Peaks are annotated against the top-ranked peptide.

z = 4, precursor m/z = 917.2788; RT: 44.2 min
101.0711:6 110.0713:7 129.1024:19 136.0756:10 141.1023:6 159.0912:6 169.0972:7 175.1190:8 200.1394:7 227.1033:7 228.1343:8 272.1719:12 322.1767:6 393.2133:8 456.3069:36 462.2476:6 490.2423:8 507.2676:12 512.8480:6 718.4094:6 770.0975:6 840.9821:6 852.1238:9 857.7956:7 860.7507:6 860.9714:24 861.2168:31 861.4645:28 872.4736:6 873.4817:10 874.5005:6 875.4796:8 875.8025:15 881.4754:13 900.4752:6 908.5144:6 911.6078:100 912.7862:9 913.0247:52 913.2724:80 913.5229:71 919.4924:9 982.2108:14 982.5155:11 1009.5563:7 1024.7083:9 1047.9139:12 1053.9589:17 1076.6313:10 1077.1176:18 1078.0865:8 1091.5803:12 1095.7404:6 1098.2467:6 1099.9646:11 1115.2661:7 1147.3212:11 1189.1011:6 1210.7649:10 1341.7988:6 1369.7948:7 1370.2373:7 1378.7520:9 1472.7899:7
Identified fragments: 175.1190 [y1]; 911.6078 [y8]; 456.3069 [y8(2+)]; 512.8480 [y9(2+)]; 1095.7404 [y10]; 1210.7649 [y11]; 1341.7988 [y12]; 840.9821 [y15(2+)]; 1053.9589 [y29(3+)]; 228.1343 [b2]; 507.2676 [b5]; 857.7956 [b24(3+)]; 881.4754 [b25(3+)]; 490.2423 [b5-NH3]; 101.0711 [a1]; 200.1394 [a2]; 912.7862 [precursor-H2O(4+)]; 913.0247 [precursor-NH3(4+)]; 110.0713 [imm H]; 913.2724 [precursor-NH3(4+) iso1]; 913.5229 [precursor-NH3(4+) iso2]
First choice: QVAAHPDAVALIVRSEKVTPEIMDALPSLKLVVR (high, 90%)
Mods: none
Elemental formula: C164H281N45O47S
Calculated mass: 3665.0702 Da
Precursor mass error: +4.3 ppm
Share of listed intensity explained: 52%
Backbone bonds with an ion: 9 of 33
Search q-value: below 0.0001
Protein: D-3-phosphoglycerate dehydrogenase (Amuc_0705, B2UQ07)
Position in protein: 36-69
Organism: Akkermansia muciniphila
Observed mass: 3665.086 Da

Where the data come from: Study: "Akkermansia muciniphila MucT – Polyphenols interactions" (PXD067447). The sample was prepared from Akkermansia muciniphila ATCC BAA-835. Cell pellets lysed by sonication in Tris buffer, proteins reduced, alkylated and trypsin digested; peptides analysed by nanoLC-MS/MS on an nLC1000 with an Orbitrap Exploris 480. Sample conditions: strain: MucT (ATCC BAA-835); material: cells; medium: basal medium; treatment: vehicle control; time: 12 h. Protease: trypsin. Peptides were fragmented with HCD and the spectra were recorded on Orbitrap Exploris 480.